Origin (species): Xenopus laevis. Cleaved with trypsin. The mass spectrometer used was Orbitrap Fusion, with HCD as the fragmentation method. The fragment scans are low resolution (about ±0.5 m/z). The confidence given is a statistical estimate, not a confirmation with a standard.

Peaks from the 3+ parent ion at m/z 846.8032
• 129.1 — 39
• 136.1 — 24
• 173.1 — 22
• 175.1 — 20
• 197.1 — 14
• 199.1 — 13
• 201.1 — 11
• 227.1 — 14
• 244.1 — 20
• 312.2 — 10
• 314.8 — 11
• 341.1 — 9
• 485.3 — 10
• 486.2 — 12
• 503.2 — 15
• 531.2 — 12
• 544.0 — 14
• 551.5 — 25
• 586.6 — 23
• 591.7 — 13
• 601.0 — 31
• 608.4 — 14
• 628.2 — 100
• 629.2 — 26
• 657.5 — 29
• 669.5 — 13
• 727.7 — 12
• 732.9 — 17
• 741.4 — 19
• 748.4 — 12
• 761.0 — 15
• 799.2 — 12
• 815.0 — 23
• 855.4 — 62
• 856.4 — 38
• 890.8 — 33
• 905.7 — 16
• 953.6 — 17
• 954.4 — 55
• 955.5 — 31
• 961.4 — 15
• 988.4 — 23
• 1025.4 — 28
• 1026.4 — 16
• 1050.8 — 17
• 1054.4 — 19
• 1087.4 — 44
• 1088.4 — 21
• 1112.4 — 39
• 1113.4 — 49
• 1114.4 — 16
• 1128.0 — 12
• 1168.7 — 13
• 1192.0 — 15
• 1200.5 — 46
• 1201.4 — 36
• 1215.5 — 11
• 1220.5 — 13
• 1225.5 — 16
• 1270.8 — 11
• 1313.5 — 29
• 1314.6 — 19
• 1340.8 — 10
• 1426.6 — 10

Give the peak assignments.
175.1 → y1
314.8 → y6^2
531.2 → y5
601.0 → b11^2
628.2 → y6
629.2 → y6+i
657.5 → b12^2
741.4 → y7
748.4 → b14-18^2
855.4 → y8
856.4 → y8+i
890.8 → b17-18^2 or b17-17^2
954.4 → y9
955.5 → y9+i
988.4 → b9
1025.4 → y10
1026.4 → y10+i
1087.4 → b10
1088.4 → b10+i
1112.4 → y11
1200.5 → b11
1201.4 → b11+i
1220.5 → y23^2
1225.5 → y12
1313.5 → b12
1314.6 → b12+i
1426.6 → b13

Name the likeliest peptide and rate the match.
VDTNSRLDSVLLLSAVNLPGGELR [secure, 99%]

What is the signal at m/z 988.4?
Ion: b9. m/z: 988.4. Corresponds to the first 9 residues (VDTNSRLDS), charge 1+.